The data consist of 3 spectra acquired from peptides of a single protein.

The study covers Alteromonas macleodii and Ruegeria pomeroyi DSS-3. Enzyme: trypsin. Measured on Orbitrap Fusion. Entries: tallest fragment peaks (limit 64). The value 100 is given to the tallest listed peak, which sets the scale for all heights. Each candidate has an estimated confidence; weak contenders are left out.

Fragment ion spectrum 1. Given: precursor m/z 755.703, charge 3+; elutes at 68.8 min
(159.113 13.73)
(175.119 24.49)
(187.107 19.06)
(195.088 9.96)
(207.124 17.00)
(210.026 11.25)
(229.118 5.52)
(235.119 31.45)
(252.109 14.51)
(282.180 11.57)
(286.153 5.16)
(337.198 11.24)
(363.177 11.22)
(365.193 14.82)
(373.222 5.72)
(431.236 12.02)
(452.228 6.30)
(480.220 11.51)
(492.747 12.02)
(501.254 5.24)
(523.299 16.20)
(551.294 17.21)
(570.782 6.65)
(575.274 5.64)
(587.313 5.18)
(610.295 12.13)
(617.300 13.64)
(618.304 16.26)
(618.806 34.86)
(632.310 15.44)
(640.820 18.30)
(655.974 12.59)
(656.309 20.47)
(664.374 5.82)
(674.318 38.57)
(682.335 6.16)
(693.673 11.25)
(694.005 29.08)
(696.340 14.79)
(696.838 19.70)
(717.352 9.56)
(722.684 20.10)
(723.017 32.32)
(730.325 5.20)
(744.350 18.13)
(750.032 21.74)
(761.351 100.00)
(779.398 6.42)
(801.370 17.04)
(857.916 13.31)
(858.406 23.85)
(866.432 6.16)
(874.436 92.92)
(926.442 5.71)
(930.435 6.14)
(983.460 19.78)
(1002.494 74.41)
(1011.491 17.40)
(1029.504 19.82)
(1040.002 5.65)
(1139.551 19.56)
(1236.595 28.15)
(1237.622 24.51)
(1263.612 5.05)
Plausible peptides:
1) VSLGGHIDSYPHQLSGGEQQR: firm, 99%
Fragment ions:
- 159.113: a2
- 175.119: y1
- 187.107: b2
- 195.088: internal GH
- 207.124: internal PH-CO
- 229.118: internal ID
- 235.119: internal PH
- 252.109: internal GGH
- 282.180: b3-H2O
- 286.153: y2-NH3
- 363.177: internal PHQ
- 365.193: internal LGGH
- 431.236: y3
- 492.747: y9-H2O^2+
- 523.299: a6
- 551.294: b6
- 610.295: y11-NH3^2+
- 617.300: y5
- 618.806: y11^2+
- 632.310: b12^2+
- 655.974: y18^3+
- 656.309: y6-H2O
- 664.374: b7
- 674.318: y6
- 693.673: y19^3+
- 696.340: b13^2+
- 696.838: b13^2+ 13C
- 722.684: y20^3+
- 723.017: y20^3+ 13C
- 750.032: precursor-NH3^3+
- 761.351: y7
- 779.398: b8
- 801.370: y14^2+
- 857.916: y15^2+
- 866.432: b9
- 874.436: y8
- 926.442: y16^2+
- 983.460: y18^2+
- 1002.494: y9
- 1011.491: b10-H2O
- 1029.504: b10
- 1040.002: y19^2+
- 1139.551: y10
- 1236.595: y11
- 1263.612: b12

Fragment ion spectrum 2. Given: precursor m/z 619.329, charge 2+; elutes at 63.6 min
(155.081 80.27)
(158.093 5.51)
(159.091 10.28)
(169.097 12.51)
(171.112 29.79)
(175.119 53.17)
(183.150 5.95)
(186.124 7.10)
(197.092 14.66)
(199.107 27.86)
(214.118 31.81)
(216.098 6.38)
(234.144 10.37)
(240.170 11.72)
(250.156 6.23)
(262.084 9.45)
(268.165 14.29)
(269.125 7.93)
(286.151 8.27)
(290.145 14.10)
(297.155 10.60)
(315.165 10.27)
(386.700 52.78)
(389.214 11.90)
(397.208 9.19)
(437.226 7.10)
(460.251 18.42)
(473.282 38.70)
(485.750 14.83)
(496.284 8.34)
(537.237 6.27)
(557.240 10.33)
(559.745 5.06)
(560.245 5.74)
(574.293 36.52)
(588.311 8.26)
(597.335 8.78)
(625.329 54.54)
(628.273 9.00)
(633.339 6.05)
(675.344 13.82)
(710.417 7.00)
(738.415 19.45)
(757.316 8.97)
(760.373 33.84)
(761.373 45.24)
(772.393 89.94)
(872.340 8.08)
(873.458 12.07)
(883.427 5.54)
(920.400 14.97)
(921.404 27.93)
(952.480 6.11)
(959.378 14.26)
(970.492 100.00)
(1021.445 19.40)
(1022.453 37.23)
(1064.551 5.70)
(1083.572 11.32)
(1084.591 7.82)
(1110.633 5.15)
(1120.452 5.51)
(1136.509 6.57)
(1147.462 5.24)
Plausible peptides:
1) GPLPTPSDGVAAR: firm, 99%
Fragment ions:
- 155.081: b2
- 158.093: y1-NH3
- 171.112: internal VA
- 175.119: y1
- 199.107: internal PT
- 240.170: a3
- 250.156: b3-H2O
- 268.165: b3
- 386.700: y8^2+
- 437.226: y9^2+
- 473.282: y5
- 485.750: y10^2+
- 588.311: y6
- 675.344: y7
- 772.393: y8
- 952.480: y10-H2O
- 970.492: y10
- 1083.572: y11
Probably co-isolated: ERPIEIC[Carbamidomethyl]SDEAC[Carbamidomethyl]YSK, 3+, precursor 619.61. Ions: y2 234.144, b2 286.151, y3 397.208, b4 496.284, y4 557.240, b5 625.329, y5 628.273, b6 738.415, y6 757.316, y7 872.340, y8 959.378

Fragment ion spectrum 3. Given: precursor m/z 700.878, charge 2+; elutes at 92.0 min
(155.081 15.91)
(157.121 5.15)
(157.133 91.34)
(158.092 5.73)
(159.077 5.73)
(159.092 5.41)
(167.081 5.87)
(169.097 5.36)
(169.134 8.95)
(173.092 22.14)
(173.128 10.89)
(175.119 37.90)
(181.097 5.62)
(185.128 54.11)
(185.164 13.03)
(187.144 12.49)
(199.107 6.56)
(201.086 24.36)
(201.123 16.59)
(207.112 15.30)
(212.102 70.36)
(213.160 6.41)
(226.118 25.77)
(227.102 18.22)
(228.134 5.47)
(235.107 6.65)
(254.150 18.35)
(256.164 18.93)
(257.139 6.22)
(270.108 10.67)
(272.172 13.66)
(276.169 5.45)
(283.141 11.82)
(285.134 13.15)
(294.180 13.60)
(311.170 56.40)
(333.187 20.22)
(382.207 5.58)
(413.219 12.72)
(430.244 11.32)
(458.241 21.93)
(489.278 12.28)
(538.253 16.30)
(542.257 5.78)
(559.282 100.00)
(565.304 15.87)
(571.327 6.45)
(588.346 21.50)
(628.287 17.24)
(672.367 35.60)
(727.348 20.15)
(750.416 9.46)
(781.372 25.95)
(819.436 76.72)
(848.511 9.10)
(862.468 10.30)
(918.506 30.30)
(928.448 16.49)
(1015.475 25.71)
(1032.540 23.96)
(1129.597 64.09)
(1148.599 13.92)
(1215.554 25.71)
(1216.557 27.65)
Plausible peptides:
1) ATVPNVFIPETGR: firm, 99%
Fragment ions:
- 155.081: b2-H2O
- 158.092: y1-NH3
- 173.092: b2
- 175.119: y1
- 254.150: b3-H2O
- 311.170: internal VPN
- 333.187: y3
- 458.241: internal PNVF
- 542.257: y5-NH3
- 559.282: y5
- 565.304: y10^2+
- 571.327: internal PNVFI
- 672.367: y6
- 819.436: y7
- 918.506: y8
- 1032.540: y9
- 1129.597: y10
Probably co-isolated: AIAESFGSVDEFK, 2+, precursor 700.34. Ions: b2 185.128, b3 256.164, y2 294.180, y4 538.253, y7 781.372, y9 1015.475, y11 1215.554

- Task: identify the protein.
  Iron ABC transporter, ATP-binding protein, putative (SPO2689, Q5LQ07, Ruegeria pomeroyi).

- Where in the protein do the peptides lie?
  VSLGGHIDSYPHQLSGGEQQR (128-148), GPLPTPSDGVAAR (293-305), ATVPNVFIPETGR (333-345).

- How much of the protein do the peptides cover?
  The peptides include 47 of the 365 residues of the protein (13%).